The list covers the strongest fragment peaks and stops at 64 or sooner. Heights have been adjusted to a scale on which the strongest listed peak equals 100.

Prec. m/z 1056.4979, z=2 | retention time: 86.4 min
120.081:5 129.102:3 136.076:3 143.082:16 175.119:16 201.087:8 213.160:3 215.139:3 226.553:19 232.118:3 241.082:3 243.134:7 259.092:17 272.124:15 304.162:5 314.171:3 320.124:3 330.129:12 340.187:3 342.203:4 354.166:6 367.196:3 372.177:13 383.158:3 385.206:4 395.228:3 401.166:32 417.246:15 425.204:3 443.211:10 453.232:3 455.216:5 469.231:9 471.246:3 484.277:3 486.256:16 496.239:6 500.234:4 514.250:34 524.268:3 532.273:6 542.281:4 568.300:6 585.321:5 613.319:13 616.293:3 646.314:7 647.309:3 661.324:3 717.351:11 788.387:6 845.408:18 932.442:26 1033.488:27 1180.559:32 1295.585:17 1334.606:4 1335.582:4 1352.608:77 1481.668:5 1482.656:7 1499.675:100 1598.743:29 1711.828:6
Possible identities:
- AAEELVFGDFTSGAANDIER	99%
Elemental formula: C91H138N24O34; Intensity explained: 87%; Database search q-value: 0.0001; Protein match: ATP-dependent zinc metalloprotease FtsH (ftsH, H9UAJ7); Protein's organism: Fervidobacterium pennivorans; Residues whose order the peaks leave open: none
Explained peaks:
1499.675,y_14
1352.608,y_13
514.250,b_5
401.166,b_4
1180.559,b_11
1598.743,y_15
1033.488,y_10
932.442,b_9
845.408,y_8
1295.585,y_12
259.092,internal-EE
486.256,a_5
143.082,b_2
175.119,y_1
272.124,b_3
417.246,y_3
372.177,internal-EEL
613.319,b_6
330.129,internal-AEE
717.351,y_6
443.211,internal-AEEL
201.087,internal-AE
1482.656,y_14-NH3
646.314,y_5
243.134,internal-EL
354.166,internal-EEL-H2O
788.387,y_7
1711.828,y_16
532.273,y_4
496.239,b_5-H2O
304.162,y_2
1481.668,y_14-H2O
120.081,immonium F
585.321,a_6
1335.582,y_13-NH3
342.203,internal-ELV
1334.606,y_13-H2O
383.158,b_4-H2O
320.124,internal-FGD
471.246,internal-EELV
213.160,internal-LV
241.082,internal-EE-H2O
215.139,internal-EL-CO

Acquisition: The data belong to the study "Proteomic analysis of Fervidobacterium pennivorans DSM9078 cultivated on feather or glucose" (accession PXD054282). Sample source (organism): Fervidobacterium pennivorans DSM 9078. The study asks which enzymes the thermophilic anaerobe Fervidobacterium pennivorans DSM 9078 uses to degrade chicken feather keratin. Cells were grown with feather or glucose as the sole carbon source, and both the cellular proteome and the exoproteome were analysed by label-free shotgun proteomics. The sample: strain: DSM 9078; genome: CP003260. The enzyme used for digestion was trypsin. Acquisition was done on Orbitrap Exploris 480.